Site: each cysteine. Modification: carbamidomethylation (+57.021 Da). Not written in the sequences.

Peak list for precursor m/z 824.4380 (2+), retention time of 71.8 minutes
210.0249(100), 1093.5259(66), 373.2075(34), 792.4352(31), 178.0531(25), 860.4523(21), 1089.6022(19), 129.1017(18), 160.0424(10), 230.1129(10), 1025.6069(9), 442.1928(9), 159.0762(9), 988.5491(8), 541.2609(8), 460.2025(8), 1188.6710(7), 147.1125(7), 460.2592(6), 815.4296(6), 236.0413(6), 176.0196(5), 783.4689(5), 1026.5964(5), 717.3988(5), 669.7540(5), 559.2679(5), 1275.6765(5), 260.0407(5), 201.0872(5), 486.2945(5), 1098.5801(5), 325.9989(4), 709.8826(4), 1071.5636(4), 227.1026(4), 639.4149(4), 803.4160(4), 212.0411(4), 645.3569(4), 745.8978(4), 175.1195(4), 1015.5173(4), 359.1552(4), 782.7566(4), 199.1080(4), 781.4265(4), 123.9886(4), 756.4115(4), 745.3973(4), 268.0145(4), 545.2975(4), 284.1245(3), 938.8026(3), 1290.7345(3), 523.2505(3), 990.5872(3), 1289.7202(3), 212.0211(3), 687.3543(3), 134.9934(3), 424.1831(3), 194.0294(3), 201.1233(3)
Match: SAAETVTKGGIM[Oxidation]LPEK
Conf.: confident, 99%
Calculated mass: 1646.8549 Da
Precursor error: +4.0 ppm
Explained intensity: 41%
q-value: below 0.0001
Annotated peaks:
ion	m/z
y1	147.1125
y3	373.2075
y4	486.2945
y8	860.4523
y9	988.5491
y10	1089.6022
y10 2+	545.2975
y11	1188.6710
y12	1289.7202
y12 2+	645.3569
y13 2+	709.8826
y14 2+	745.3973
b2	159.0762
b3	230.1129
b4	359.1552
b5	460.2025
b6	559.2679
b13	1275.6765
y1-H2O	129.1017
b5-H2O	442.1928
b6-H2O	541.2609
b12-CH4SO	1098.5801
precursor-CH4SO 2+	792.4352
precursor-H2O 2+	815.4296
y14 2+ isotope	745.8978
y12 isotope	1290.7345

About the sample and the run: The study covers Homo sapiens and Mus musculus. Proteins were subjected to digestion with trypsin. The data come from Q Exactive.